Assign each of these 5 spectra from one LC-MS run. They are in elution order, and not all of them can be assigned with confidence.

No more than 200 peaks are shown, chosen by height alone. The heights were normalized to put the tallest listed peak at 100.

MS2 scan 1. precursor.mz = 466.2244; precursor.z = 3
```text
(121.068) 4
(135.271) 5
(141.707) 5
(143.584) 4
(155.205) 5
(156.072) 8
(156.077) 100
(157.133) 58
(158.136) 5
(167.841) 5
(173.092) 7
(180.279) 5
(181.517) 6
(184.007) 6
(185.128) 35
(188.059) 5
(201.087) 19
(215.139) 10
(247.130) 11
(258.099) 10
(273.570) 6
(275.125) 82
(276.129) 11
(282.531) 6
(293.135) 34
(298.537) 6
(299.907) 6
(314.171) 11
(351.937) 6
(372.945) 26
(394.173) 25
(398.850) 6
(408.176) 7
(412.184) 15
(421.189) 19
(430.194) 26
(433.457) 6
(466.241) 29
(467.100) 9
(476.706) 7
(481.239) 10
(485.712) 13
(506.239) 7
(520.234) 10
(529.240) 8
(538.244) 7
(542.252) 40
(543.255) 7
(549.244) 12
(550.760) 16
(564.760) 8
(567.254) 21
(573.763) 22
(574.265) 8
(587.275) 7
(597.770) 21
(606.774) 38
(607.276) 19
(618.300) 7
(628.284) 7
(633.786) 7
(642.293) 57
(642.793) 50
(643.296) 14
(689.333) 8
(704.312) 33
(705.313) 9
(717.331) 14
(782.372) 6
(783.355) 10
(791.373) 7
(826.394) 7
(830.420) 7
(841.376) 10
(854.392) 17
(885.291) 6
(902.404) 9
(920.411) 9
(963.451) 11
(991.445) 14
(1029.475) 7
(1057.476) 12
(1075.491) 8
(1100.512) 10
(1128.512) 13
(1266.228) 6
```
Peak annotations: -
Candidate sequences: no reliable match

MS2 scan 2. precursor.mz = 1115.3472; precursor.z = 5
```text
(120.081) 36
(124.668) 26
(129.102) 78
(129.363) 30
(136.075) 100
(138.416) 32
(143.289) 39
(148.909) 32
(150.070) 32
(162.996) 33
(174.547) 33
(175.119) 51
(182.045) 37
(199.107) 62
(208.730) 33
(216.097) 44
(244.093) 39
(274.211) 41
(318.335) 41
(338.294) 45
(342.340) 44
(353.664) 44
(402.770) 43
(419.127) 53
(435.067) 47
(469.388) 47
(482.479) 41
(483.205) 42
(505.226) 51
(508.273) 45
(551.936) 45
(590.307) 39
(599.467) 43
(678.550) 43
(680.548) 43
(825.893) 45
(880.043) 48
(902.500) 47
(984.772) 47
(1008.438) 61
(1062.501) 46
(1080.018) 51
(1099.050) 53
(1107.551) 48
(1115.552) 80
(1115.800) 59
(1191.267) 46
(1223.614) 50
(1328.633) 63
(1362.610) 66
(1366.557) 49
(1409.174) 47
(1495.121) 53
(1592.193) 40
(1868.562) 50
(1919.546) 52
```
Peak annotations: -
Candidate sequences: unknown

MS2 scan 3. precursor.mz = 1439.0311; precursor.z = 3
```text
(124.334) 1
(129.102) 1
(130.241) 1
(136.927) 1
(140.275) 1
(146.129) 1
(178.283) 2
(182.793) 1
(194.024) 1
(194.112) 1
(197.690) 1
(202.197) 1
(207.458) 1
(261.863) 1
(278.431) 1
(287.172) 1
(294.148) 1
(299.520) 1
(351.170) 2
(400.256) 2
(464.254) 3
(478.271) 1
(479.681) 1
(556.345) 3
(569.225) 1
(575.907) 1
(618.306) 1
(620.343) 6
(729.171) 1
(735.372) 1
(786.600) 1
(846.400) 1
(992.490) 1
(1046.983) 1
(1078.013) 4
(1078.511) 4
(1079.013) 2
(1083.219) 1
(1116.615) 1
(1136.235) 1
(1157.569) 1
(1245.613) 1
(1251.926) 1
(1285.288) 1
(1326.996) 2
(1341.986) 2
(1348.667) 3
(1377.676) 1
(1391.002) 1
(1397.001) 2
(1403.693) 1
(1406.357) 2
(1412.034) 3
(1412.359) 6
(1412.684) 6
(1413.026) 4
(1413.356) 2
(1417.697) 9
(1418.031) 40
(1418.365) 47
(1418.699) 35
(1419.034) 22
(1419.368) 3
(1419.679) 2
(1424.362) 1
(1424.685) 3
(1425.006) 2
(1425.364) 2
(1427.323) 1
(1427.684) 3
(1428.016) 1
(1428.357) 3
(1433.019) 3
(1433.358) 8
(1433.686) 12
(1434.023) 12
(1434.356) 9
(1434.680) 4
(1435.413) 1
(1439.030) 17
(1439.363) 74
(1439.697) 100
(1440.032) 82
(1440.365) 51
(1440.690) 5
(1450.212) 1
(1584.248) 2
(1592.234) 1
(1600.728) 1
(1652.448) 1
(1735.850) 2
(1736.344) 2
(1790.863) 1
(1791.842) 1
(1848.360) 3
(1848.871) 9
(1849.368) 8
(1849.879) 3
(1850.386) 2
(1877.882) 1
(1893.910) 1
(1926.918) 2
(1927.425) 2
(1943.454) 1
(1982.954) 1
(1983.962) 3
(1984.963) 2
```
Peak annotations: 1439.697 (precursor^3 M+2), 1440.032 (precursor^3 M+3), 1439.363 (precursor^3 M+1), 1418.365 (precursor-64^3 M+2), 1418.031 (precursor-64^3 M+1), 1418.699 (precursor-64^3 M+3), 1439.030 (precursor^3), 1434.023 (precursor-17^3 M+2), 1433.686 (precursor-17^3 M+1), 1848.871 (b33^2 M+1), 1417.697 (precursor-64^3), 1434.356 (precursor-17^3 M+3), 1849.368 (b33^2 M+2), 1433.358 (precursor-17^3), 620.343 (y6), 1078.511 (b19^2 M+1), 1078.013 (b19^2), 464.254 (y4), 1848.360 (b33^2), 556.345 (y6-64), 1983.962 (y36-18^2), 1849.879 (b33^2 M+3), 1433.019 (precursor-18^3), 351.170 (y3), 1079.013 (b19^2 M+2), 400.256 (y4-64), 735.372 (y7), 1600.728 (b28^2), 1982.954 (b17), 294.148 (y2), 1592.234 (b28-17^2), 1790.863 (b32^2), 287.172 (y3-64), 846.400 (b8), 129.102 (y1-18)
Candidate sequences:
1. WSGTVTVDTTIQEHRDRGDTYNGQFFTSGPLIDGVLGM[+15.9949]K (60%)
2. anything else (40%)

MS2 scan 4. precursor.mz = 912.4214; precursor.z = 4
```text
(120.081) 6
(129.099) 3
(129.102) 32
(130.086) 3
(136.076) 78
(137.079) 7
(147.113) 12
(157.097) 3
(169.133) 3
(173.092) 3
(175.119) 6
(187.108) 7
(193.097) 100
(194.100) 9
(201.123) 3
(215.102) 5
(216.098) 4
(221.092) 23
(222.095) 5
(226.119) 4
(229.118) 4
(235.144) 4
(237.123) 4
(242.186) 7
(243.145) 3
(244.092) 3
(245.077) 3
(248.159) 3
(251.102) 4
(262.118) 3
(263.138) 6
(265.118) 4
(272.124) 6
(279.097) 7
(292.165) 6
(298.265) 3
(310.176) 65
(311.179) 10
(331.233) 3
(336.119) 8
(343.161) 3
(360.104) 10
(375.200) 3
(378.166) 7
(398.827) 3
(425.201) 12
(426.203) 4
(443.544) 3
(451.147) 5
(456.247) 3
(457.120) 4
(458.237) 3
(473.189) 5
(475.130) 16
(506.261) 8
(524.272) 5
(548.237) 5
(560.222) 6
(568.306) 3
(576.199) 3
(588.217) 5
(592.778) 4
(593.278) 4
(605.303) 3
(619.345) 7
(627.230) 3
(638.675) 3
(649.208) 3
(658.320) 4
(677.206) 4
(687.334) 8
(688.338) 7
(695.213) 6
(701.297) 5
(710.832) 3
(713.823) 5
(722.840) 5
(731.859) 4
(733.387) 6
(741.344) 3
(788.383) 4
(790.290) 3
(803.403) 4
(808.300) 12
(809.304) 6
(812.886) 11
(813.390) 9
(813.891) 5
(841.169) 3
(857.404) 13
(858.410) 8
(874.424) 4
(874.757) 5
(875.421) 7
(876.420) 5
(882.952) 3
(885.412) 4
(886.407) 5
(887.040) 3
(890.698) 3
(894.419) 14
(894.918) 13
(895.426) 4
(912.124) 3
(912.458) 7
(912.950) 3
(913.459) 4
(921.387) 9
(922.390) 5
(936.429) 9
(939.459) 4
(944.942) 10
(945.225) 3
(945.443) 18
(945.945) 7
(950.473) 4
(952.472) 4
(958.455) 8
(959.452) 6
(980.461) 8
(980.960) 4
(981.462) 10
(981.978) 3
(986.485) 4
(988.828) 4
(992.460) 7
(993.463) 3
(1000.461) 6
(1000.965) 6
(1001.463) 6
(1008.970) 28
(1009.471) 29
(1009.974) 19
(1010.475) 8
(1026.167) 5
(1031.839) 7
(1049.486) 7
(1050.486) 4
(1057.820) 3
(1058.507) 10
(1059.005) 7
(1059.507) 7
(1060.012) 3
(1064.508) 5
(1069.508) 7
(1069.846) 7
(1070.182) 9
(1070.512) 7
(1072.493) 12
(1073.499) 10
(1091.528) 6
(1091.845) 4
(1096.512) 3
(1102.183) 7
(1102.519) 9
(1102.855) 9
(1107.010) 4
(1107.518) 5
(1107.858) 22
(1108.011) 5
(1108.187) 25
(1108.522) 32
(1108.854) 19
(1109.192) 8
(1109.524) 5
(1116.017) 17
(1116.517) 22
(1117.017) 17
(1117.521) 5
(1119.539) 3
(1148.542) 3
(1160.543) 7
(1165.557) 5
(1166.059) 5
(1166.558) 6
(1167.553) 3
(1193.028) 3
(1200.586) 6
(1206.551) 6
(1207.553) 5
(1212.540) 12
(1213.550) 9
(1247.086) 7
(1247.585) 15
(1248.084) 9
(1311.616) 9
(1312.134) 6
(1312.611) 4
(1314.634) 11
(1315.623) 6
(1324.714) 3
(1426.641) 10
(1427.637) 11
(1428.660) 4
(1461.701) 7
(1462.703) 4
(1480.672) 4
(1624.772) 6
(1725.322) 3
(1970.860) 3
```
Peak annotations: 136.076 (Y immonium), 310.176 (y2), 129.102 (y1-18), 475.130 (internal DDED), 857.404 (y7-18), 147.113 (y1), 425.201 (y3), 311.179 (y2 M+1), 360.104 (internal DDE), 687.334 (y5), 858.410 (y7-18 M+1), 506.261 (y4-18), 378.166 (internal YVD), 875.421 (y7), 137.079 (Y immonium M+1), 272.124 (internal DVG), 292.165 (y2-18), 120.081 (F immonium), 524.272 (y4), 473.189 (internal DEDI), 876.420 (y7 M+1), 1480.672 (b25^2), 788.383 (y6), 426.203 (y3 M+1), 130.086 (y1-17), 343.161 (internal DVGA)
Candidate sequences:
1. NYDDEDILKYVDVGATYYFNKNMSTYVDYK (60%)
2. anything else (40%)

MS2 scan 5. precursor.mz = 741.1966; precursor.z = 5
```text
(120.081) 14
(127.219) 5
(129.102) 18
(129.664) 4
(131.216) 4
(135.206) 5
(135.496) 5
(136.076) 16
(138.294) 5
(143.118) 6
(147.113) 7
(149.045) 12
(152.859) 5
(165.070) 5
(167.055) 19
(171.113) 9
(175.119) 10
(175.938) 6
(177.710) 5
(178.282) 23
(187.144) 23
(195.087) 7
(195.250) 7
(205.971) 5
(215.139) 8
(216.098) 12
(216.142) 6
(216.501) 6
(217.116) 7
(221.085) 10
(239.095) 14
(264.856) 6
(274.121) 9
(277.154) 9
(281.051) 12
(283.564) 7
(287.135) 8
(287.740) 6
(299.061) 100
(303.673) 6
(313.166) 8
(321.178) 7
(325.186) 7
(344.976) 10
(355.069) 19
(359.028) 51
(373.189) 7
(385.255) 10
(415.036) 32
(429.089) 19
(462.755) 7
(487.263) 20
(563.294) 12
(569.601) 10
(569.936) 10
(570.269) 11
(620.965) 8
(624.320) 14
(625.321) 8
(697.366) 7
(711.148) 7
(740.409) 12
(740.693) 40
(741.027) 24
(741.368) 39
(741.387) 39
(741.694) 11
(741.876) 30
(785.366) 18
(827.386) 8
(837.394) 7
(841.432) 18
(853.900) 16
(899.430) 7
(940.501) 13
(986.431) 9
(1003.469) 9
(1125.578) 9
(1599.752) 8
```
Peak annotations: -
Candidate sequences: not identified

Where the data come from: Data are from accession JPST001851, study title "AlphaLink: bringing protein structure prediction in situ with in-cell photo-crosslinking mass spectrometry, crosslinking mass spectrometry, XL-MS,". Species of origin: Escherichia coli. The sample: run type: fraction series; strain: K12; material: cells; treatment: photo-leucine labelling and in-cell UV crosslinking; dose: 0.75 mM photo-leucine; time: 22 h growth; medium: M9 minimal medium with 0.2% glucose; extract: membrane fraction, crosslinked peptides enriched by SCX and SEC; fraction: SCX20_SEC6. Protein digestion was performed with trypsin. Acquisition instrument: Orbitrap Fusion Lumos.